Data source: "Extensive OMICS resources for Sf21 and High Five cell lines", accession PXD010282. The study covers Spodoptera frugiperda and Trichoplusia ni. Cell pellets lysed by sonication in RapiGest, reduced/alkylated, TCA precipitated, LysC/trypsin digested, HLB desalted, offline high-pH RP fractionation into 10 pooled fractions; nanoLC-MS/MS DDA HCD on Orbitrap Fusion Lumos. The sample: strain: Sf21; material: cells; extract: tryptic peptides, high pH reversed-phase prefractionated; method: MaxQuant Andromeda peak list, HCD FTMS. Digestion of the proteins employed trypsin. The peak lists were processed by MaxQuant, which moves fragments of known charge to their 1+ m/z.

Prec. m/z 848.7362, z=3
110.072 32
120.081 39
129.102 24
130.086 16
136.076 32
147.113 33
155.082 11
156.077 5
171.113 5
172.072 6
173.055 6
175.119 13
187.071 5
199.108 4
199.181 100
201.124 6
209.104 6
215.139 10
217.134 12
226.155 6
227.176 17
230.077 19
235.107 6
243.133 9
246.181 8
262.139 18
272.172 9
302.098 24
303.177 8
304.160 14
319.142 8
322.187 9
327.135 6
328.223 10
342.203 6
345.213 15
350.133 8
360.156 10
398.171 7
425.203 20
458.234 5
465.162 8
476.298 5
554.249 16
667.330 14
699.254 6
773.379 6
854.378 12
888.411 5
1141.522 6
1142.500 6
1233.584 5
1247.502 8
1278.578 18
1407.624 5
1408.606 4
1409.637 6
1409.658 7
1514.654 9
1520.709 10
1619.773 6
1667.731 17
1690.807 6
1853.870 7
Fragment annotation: y1 +K 147.113; y2 +D 262.139; y3 +Y 425.203; y4 +E 554.249; y5 +L 667.330; y9 1141.522; y10 +H 1278.578; y11 +E 1407.624; y12 +I 1520.709; y13 +V 1619.773; y14 +A 1690.807; y15 +Y 1853.870; b2 +LI 227.176; b3 +N(+0.98) 342.203; y1-H2O 129.102; y1-NH3 130.086; a2 199.181; AV internal 171.113; N(+0.98)G internal 173.055; GE internal 187.071; TV internal 201.124; IE-CO internal 215.139; YA internal 235.107; IE internal 243.133; N(+0.98)GE internal 302.098; YY internal 327.135; GEY internal 350.133; YYA internal 398.171; N(+0.98)GEY internal 465.162; imm(H) 110.072; imm(Y) 136.076
Proposed sequence: LIN(+0.98)GEYYAVIEHC(+57.02)NTVLEYDK - high
PTMs: deamidation on N3 and carbamidomethylation on C13
Chemical formula: C114H170N26O38S
Calculated mass: 2543.1890 Da
Error: -0.9 ppm
Explained intensity: 61%